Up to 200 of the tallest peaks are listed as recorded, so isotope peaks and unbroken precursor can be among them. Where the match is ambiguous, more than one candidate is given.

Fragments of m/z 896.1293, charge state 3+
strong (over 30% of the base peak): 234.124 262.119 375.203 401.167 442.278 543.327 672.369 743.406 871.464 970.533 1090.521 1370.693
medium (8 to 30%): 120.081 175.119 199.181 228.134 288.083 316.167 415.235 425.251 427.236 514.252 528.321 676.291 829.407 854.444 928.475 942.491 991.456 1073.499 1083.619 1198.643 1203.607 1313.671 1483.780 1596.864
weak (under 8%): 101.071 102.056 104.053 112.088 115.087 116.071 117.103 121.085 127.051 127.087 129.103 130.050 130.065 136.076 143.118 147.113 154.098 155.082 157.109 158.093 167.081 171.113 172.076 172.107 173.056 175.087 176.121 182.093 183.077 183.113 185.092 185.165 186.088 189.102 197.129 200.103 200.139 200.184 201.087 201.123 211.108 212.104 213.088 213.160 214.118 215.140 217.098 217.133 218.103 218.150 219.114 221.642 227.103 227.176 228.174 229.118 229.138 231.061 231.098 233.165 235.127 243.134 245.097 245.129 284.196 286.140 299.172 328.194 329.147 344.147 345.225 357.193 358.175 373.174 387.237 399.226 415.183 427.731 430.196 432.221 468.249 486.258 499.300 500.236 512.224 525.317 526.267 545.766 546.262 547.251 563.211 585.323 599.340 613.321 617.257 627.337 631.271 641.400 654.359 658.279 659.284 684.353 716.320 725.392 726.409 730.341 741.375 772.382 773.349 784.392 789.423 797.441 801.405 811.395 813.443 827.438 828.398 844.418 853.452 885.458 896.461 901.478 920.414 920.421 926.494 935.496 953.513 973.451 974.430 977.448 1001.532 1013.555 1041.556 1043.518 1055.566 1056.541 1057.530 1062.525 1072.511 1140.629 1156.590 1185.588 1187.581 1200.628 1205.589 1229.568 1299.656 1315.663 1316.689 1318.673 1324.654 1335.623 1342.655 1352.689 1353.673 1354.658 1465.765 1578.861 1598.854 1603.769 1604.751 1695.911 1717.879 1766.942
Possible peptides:
1. NFIGDEPFAVLLGDDIVQAETPGLR (confidence 0.99)
Molecular formula: C121H188N30O39
Theoretical neutral mass: 2685.3650 Da
Intensity explained: 81%
Cleavages seen: 22 of 24
From protein: UTP--glucose-1-phosphate uridylyltransferase (gtaB, Q05852)
Protein positions: 119-143
Species: Bacillus subtilis
Residues the ladder does not order: N1-F2, G23-L24
Ions assigned: y1 (175.12), y3 (345.23), y4 (442.28), y4(2+) (221.64), y5 (543.33), y6 (672.37), y7 (743.41), y8 (871.46), y9 (970.53), y10 (1083.62), y11 (1198.64), y12 (1313.67), y13 (1370.69), y14 (1483.78), y15 (1596.86), y22(2+) (1156.59), b2 (262.12), b3 (375.20), b4 (432.22), b5 (547.25), b6 (676.29), b7 (773.35), b8 (920.41), b9 (991.46), b10 (1090.52), b11 (1203.61), b12 (1316.69), b15 (1603.77), y1-H2O (157.11), y1-NH3 (158.09), y4-NH3 (425.25), y5-H2O (525.32), y6-H2O (654.36), y7-H2O (725.39), y8-H2O (853.45), y8-NH3 (854.44), y9-NH3 (953.51), y13-H2O (1352.69), y13-NH3 (1353.67), y14-H2O (1465.77), y15-H2O (1578.86), b3-H2O (357.19), b3-NH3 (358.18), b6-H2O (658.28), b9-H2O (973.45), b9-NH3 (974.43), b10-H2O (1072.51), b10-NH3 (1073.50), b11-H2O (1185.59), b12-NH3 (1299.66), a2 (234.12), a10 (1062.53), internal PG-CO (127.09), internal IG-CO (143.12), internal PG (155.08), internal IG (171.11), internal QA-CO (172.11), internal GD (173.06), internal AE-H2O (183.08), internal VL-CO (185.17), internal LL-CO (199.18), internal QA (200.10), internal VQ-CO (200.14), internal AE (201.09), internal DI-CO (201.12), internal ET-H2O (213.09), internal VL (213.16), internal PF-CO (217.13), internal FA (219.11), internal EP (227.10), internal LL (227.18), internal VQ (228.13), internal DI (229.12), internal DD (231.06), internal ET (231.10), internal PF (245.13), internal AVL (284.20), internal IGD (286.14), internal GDD (288.08), internal VQA (299.17), internal PFA (316.17), internal QAE (329.15), internal DDI (344.15), internal LLGD (399.23), internal LGDD (401.17), internal IGDE (415.18), internal PFAV (415.24), internal QAET (430.20), internal PFAVL (528.32), internal PFAVLL (641.40), Imm-Q (101.07), Imm-E (102.06), Imm-R-NH3 (112.09), Imm-F (120.08), Imm-F+i (121.09), y1+i (176.12), internal LL-CO+i (200.18), internal VQ+i (229.14), a2+i (235.13)

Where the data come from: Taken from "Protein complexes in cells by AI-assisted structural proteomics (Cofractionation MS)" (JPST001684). The sample was obtained from Bacillus subtilis subsp. subtilis str. 168. Conditions of this sample: strain: 168. Digest: trypsin. Instrument of acquisition: Q Exactive.